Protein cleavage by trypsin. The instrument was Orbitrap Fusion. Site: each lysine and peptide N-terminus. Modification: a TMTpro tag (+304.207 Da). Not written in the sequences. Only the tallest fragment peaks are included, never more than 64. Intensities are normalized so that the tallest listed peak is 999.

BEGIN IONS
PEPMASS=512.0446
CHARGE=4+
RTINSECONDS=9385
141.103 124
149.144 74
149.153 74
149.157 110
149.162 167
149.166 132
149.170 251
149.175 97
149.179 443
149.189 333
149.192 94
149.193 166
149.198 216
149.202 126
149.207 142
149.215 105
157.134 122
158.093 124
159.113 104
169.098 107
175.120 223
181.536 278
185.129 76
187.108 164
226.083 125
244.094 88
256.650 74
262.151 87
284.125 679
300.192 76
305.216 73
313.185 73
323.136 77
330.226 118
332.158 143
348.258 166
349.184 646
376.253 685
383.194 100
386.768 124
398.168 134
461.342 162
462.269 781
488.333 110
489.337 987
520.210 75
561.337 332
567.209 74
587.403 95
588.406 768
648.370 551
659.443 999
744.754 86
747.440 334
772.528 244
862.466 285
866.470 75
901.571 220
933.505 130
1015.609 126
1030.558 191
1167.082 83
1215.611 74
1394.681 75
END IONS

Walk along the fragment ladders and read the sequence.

The neutral mass is 2044.149 Da for the 4+ precursor at m/z 512.0446.

We read the y series from the C-terminus, starting from water plus a proton (19.018):
y1 175.120: +156.102 = R
y2 262.151: +87.031 = S
y3 349.184: +87.033 = S
y4 462.269: +113.085 = L/I
y5 561.337: +99.068 = V
y6 648.370: +87.033 = S
y7 747.440: +99.070 = V
y8 862.466: +115.026 = D
y9 933.505: +71.039 = A
y10 1030.558: +97.053 = P
What remains between the final y ion and the whole peptide (MH+)? 1014.60 = an unassigned stretch

Take a proton (1.007) as the start and read the b series from the N-terminus:
b1 376.253: +375.246 = A with the terminal +304.21
b2 489.337: +113.084 = L/I
b3 588.406: +99.069 = V
b4 659.443: +71.037 = A
b5 772.528: +113.085 = L/I
b6 901.571: +129.043 = E
b7 1015.609: +114.038 = N

The peptide that matches is AIVAIENPADVSVISSR, with a calculated mass of 2044.149 Da. The masses do not tell L from I, so that choice is not read from the ladders.

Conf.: 0.99
Matched peaks:
b_4	659.443
b_2	489.337
y_4	462.269
b_3	588.406
b_1	376.253
int PAD	284.125
y_3	349.184
y_6	648.370
y_7	747.440
y_5	561.337
y_8	862.466
b_5	772.528
y_1	175.120
b_6	901.571
y_10	1030.558
a_1	348.258
int VS	187.108
a_2	461.342
y_3-NH3	332.158
int NPAD	398.168
y_9	933.505
b_7	1015.609
int EN-H2O	226.083
int PA-CO	141.103
y_1-NH3	158.093
int AI-CO	157.134
int PA	169.098
int VS-CO	159.113
int PADV	383.194
int EN	244.094
y_2	262.151
int SVI	300.192
int AI	185.129
tag ion	305.216